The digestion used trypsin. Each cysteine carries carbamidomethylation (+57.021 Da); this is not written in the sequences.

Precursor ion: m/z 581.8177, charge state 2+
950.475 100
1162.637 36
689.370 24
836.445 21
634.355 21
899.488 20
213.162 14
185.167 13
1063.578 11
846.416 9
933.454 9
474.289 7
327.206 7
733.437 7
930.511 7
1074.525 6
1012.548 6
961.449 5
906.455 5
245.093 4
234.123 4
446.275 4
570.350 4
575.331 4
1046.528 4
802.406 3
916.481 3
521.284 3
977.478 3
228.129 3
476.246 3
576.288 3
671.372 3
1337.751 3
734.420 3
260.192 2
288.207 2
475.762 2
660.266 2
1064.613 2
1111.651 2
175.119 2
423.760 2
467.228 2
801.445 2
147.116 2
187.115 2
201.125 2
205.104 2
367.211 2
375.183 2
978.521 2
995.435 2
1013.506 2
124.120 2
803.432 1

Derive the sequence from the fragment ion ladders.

The neutral mass of the precursor (m/z 581.8177, 2+) is 1161.621 Da.

y ions in order from the C-terminus, measured from water plus a proton (19.018):
y1 175.119: +156.101 = R
y2 288.207: +113.088 = L/I
y4 575.331: +287.124 = a gap that could be M + R, or T + W
y6 836.445: +261.114 = a gap that could be F + N
y7 950.475: +114.030 = N
y8 1063.578: +113.103 = L/I
MH+ exceeds the last y ion by 99.05, corresponding to V

b series, N-terminal residue first, counted from a proton (1.007):
b2 213.162: +212.155 = a gap that could be L/I + V
b3 327.206: +114.044 = N
b4 474.289: +147.083 = F
b6 689.370: +215.081 = a gap that could be N + T, or Q + S
Subtracting water and the last b ion from MH+: 455.25 = an open gap

From b 474.289, y 575.331 and the neutral mass: 114.02 = N
From b 689.370, y 575.331 and the neutral mass: 101.07 = T
From b 689.370, y 288.207 and the neutral mass: 186.06 = W

So the match is VLNFNTWIR, and its mass works out to 1161.629 Da. Note that the steps do not separate L from I.

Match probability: 0.99
Assigned peaks:
175.119	y1
288.207	y2
575.331	y4
836.445	y6
950.475	y7
475.762	y7++
1063.578	y8
213.162	b2
327.206	b3
474.289	b4
689.370	b6
933.454	y7-NH3
467.228	y7-NH3++
1046.528	y8-NH3
671.372	b6-H2O
185.167	a2
446.275	a4
1162.637	precursor